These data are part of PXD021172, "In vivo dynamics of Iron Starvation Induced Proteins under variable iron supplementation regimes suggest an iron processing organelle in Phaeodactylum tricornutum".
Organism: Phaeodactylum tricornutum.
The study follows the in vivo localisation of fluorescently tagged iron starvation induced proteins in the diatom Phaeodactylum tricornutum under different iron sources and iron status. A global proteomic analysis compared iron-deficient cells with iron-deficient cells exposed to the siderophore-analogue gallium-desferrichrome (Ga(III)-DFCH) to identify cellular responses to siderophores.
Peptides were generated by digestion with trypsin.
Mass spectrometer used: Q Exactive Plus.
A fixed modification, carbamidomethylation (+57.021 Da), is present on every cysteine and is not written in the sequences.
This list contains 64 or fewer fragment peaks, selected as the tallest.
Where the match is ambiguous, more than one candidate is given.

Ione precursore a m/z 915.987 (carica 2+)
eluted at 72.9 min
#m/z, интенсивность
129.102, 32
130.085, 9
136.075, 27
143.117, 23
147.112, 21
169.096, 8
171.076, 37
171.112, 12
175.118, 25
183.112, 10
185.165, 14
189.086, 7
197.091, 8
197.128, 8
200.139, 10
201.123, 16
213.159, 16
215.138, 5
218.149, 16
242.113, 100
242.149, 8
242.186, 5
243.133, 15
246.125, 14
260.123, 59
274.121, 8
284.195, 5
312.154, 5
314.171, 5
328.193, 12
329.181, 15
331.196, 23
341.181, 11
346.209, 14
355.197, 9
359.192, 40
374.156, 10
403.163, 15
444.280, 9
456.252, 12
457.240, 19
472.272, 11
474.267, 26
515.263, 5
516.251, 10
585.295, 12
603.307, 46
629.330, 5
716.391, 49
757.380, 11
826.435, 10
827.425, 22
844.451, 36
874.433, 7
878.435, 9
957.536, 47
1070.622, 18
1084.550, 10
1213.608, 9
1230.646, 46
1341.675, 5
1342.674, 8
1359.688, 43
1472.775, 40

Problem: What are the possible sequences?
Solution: STAVLECLLQLEQQAK
Confidence: almost certain

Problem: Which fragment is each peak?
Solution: 129.102 [y1-H2O]; 130.085 [y1-NH3]; 143.117 [internal-AV-CO]; 147.112 [y1]; 171.076 [b2-H2O]; 171.112 [internal-AV]; 185.165 [internal-VL-CO]; 189.086 [b2]; 200.139 [y2-H2O]; 201.123 [y2-NH3]; 213.159 [internal-VL]; 215.138 [internal-LE-CO]; 218.149 [y2]; 242.113 [b3-H2O]; 242.149 [internal-LQ]; 243.133 [internal-LE]; 246.125 [internal-CL-CO]; 260.123 [b3]; 274.121 [internal-CL]; 284.195 [internal-AVL]; 329.181 [y3-NH3]; 331.196 [a4]; 341.181 [b4-H2O]; 346.209 [y3]; 359.192 [b4]; 403.163 [internal-LEC]; 444.280 [a5]; 456.252 [y4-H2O]; 457.240 [y4-NH3]; 472.272 [b5]; 474.267 [y4]; 515.263 [internal-CLLQ]; 516.251 [internal-LECL]; 585.295 [y5-H2O]; 603.307 [y5]; 716.391 [y6]; 826.435 [y7-H2O]; 827.425 [y7-NH3]; 844.451 [y7]; 874.433 [b8]; 957.536 [y8]; 1070.622 [y9]; 1230.646 [y10]; 1341.675 [y11-H2O]; 1342.674 [y11-NH3]; 1359.688 [y11]; 1472.775 [y12]

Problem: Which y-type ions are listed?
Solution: y1, y2, y3, y4, y5, y6, y7, y8, y9, y10, y11 and y12.

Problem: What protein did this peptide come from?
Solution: Transmembrane protein (PTTT1_LOCUS52341, A0A8J9SJJ0), residues 206 to 221.

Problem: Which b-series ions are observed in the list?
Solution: b2, b3, b4, b5 and b8.

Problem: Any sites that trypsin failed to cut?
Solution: No.